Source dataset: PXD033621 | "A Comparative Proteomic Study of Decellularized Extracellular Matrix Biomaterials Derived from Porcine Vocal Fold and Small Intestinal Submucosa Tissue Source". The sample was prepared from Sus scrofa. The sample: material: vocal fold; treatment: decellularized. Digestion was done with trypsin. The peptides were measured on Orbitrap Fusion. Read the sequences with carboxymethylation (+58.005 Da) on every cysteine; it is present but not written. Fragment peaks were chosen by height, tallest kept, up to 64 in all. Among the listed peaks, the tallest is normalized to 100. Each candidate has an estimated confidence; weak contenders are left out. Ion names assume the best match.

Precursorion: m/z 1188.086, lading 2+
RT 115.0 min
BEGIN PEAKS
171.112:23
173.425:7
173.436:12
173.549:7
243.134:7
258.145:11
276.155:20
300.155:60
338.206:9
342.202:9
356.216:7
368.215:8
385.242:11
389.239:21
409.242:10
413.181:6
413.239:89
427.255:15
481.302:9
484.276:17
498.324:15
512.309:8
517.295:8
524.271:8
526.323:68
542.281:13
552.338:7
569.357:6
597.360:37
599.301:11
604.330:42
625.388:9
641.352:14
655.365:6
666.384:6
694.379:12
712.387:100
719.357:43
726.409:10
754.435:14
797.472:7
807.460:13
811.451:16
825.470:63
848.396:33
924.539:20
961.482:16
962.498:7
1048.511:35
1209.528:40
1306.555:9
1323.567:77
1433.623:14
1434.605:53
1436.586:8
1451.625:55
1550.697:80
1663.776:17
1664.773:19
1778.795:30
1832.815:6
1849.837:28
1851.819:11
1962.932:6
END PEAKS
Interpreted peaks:
171.11  b2
243.13  EL internal
258.15  y2-H2O
276.16  y2
300.16  b3
338.21  ELL-H2O internal
342.20  VEL internal
356.22  ELL internal
385.24  a4
389.24  y3
413.24  b4
427.26  ELLA internal
498.32  a5
517.30  y4
526.32  b5
597.36  b6
604.33  y5
694.38  b7-H2O
712.39  b7
719.36  y6
797.47  a8
807.46  b8-H2O
825.47  b8
848.40  y7
924.54  b9
961.48  y8
1048.51  y9
1209.53  y10
1306.56  y11-NH3
1323.57  y11
1433.62  y12-H2O
1434.61  y12-NH3
1451.63  y12
1550.70  y13
1663.78  y14
1664.77  y14 isotope
1778.80  y15
1832.82  y16-NH3
1849.84  y16
1962.93  y17
Interpretation: AVELLADIVQNCSLEDSQIEK
Certainty: 0.99
Chemical formula: C100H167N25O39S | Calculated monoisotopic mass: 2374.1574 Da | Protein: Cytochrome b-c1 complex subunit 1, mitochondrial (UQCRC1, A0A4X1T0P2) | Residues: 151-171 | Organism: Sus scrofa | Precursor neutral mass: 2374.157 Da | Residues the ladder does not order: A1-V2, E20-K21